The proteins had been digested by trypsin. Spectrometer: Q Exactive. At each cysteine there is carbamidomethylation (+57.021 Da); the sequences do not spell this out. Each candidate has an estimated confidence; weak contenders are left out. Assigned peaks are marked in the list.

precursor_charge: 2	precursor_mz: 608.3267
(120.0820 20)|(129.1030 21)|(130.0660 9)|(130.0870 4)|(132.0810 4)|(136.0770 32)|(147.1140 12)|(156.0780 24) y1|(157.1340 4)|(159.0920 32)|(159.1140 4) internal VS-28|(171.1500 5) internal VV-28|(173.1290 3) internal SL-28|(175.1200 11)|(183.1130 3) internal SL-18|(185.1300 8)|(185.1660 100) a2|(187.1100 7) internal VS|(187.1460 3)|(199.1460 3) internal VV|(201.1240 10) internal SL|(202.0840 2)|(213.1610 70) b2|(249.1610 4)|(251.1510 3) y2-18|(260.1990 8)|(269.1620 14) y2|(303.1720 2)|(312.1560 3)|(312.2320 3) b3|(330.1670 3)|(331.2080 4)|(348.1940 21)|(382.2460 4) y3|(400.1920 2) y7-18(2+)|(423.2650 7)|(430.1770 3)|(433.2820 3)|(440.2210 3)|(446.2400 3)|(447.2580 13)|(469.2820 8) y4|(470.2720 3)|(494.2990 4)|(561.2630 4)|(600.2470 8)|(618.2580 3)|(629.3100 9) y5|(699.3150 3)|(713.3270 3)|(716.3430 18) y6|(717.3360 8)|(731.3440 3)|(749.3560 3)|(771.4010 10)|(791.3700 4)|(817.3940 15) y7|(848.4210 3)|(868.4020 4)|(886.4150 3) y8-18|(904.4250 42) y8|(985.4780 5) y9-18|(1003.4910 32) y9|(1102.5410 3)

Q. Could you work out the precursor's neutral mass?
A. 1214.639 Da. Working: subtract the proton mass 1.00728 from the m/z, then multiply by 2.

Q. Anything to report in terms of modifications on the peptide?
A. Negative.

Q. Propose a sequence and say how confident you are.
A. LVVSTSCSLLH 0.99

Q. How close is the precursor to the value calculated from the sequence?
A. The error is +4.9 ppm relative to the theoretical m/z of 608.3237.

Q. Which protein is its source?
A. 5-methyltetrahydropteroyltriglutamate--homocysteine methyltransferase 1 (MS1, O50008), residues 322 to 332 (shared; other genes: 4).